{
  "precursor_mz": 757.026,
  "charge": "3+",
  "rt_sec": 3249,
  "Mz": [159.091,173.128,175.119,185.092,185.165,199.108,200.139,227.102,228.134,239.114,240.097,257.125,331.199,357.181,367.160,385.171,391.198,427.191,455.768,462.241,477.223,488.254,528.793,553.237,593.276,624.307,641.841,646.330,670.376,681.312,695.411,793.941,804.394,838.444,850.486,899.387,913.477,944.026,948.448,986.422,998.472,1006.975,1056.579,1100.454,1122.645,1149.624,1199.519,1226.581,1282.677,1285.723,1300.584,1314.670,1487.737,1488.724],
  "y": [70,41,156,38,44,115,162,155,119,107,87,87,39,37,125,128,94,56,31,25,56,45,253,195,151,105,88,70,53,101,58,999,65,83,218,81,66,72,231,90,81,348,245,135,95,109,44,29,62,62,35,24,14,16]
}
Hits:
  QQPSRQPFTVNSMSGFGMNR - 0.90
Modified residues: none
Formula: C95H149N31O30S2
Explained intensity: 23%
Bond coverage: 9 of 19
Protein match: CCR4-NOT transcription complex subunit 2 (Cnot2, Q8C5L3)
Protein positions: 179-198
Precursor neutral mass: 2268.056 Da
Labelled peaks: {"175.119": "y1", "239.114": "y4++", "240.097": "b2-NH3", "257.125": "b2", "477.223": "y4", "681.312": "y6", "899.387": "y8", "986.422": "y9", "998.472": "y18-NH3++", "1006.975": "y18++", "1100.454": "y10", "1199.519": "y11", "1300.584": "y12"}
Probable second peptide in the scan: VLVTEQIPSQNLGSASSGQAQR [z=3] - y6 646.330, b6 670.376, y8 804.394, y10 948.448

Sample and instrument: Source organism: Mus musculus. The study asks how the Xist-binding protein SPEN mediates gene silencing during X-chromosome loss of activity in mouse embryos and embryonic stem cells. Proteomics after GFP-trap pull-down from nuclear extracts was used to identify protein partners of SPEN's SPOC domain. Experimental condition: material: nuclear extract; extract: GFP-trap immunoprecipitate. Digestion of the proteins employed trypsin. The peptide ions were fragmented by HCD; the mass spectrometer was Q Exactive HF-X.